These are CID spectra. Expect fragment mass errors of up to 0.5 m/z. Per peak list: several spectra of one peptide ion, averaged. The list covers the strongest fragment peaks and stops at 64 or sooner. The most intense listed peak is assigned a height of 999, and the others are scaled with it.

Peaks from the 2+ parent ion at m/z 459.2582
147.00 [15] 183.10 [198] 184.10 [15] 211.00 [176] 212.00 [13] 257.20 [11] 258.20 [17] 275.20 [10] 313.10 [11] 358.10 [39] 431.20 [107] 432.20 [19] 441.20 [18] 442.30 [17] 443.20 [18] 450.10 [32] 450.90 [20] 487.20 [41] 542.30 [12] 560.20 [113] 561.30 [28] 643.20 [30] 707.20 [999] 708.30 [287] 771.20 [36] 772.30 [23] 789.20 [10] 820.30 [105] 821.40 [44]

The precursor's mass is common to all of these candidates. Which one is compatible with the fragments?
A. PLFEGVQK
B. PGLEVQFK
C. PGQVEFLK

PLFEGVQK, listed as A.

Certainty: 99%
Peaks accounted for:
147.00 → y1
183.10 → a2
211.00 → b2
358.10 → b3
431.20 → y4
432.20 → y4 M+1
450.10 → precursor-H2O++
487.20 → b4
560.20 → y5
561.30 → y5 M+1
643.20 → b6
707.20 → y6
708.30 → y6 M+1
771.20 → b7
772.30 → b7 M+1
820.30 → y7
821.40 → y7 M+1